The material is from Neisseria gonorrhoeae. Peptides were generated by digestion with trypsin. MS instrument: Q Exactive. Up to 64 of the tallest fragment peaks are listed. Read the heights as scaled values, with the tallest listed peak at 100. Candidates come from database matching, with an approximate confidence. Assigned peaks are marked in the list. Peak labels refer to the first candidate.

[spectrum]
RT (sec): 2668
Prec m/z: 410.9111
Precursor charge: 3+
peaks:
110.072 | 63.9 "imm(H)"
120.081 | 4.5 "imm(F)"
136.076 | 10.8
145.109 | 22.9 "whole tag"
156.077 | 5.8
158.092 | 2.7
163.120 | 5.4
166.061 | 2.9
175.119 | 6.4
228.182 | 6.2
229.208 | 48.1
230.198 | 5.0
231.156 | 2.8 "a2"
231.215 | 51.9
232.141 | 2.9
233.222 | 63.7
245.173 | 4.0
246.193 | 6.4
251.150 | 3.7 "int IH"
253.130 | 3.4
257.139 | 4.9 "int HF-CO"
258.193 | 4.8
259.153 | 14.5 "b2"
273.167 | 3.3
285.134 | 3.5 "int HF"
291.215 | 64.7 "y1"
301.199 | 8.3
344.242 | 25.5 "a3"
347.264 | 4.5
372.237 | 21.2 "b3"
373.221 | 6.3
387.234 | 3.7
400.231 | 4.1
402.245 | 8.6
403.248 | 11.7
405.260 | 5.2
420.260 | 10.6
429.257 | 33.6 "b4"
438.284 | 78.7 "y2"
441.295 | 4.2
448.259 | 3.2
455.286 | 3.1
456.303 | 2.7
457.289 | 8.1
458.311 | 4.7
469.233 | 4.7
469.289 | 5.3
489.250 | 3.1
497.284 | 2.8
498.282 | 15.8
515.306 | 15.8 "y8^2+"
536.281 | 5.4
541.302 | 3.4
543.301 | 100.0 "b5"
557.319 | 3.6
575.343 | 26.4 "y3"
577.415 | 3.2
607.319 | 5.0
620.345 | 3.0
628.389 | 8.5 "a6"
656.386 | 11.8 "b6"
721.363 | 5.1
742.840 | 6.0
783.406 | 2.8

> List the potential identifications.
[iTRAQ4plex]-GGLGNIHFK[iTRAQ4plex] - 0.99

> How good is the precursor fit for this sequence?
Calculation gives m/z 410.9114, hence an error of -0.8 ppm.

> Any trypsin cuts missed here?
There are none.